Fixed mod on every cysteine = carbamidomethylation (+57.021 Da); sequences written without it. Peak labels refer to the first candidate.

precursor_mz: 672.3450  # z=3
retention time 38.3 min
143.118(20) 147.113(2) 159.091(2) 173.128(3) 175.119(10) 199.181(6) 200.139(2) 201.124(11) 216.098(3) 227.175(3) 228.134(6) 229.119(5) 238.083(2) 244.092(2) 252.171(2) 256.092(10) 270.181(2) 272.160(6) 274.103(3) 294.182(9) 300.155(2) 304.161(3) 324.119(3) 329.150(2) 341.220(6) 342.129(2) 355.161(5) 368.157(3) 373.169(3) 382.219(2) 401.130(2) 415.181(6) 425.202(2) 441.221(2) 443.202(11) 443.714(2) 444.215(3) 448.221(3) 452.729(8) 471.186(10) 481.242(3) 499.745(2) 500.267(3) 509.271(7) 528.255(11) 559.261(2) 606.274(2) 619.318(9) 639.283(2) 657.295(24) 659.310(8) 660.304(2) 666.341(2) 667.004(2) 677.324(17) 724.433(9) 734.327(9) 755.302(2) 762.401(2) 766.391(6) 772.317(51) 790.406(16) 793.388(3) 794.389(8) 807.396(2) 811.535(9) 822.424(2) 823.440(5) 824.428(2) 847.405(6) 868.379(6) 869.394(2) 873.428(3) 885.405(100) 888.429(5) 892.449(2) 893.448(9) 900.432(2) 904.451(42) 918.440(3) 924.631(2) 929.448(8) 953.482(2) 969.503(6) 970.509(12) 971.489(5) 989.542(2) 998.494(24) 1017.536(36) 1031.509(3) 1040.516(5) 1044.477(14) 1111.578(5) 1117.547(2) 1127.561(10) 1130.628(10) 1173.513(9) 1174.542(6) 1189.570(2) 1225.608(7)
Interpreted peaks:
y1	175.119
y2	304.161
y3	441.221
y4	528.255
y5	657.295
y5++	329.150
y6	772.317
y7	885.405
y7++	443.202
y8	998.494
y8++	499.745
y9	1111.578
y10	1225.608
b4	448.221
b6	677.324
b7	790.406
b8	904.451
b8++	452.729
b9	1017.536
b9++	509.271
b10	1130.628
y5-H2O	639.283
y6-NH3	755.302
y7-NH3	868.379
b4-NH3++	216.098
b5-NH3	559.261
b6-H2O	659.310
b6-NH3	660.304
b8-NH3++	444.215
b9-H2O++	500.267
a9	989.542
precursor-H2O+++	666.341
LI-CO internal	199.181
IN-CO internal	200.139
LD-CO internal	201.124
LI internal	227.175
IN internal	228.134
LD internal	229.119
DQ internal	244.092
INL internal	341.220
Possible sequences:
- KGFDQTINLILDESHER (99%)
Modified residues: none
Calculated monoisotopic mass: 2014.0120 Da
Precursor error: +0.6 ppm
Intensity explained: 61%
Observed mass: 2014.013 Da

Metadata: The biological material was derived from Homo sapiens. Experimental condition: run type: fraction series; strain: Hep3B; material: cells; health: hepatocellular carcinoma; method: Q Exactive, data-dependent LC-MS/MS; fraction: fraction 6. Fragmentation was done with HCD.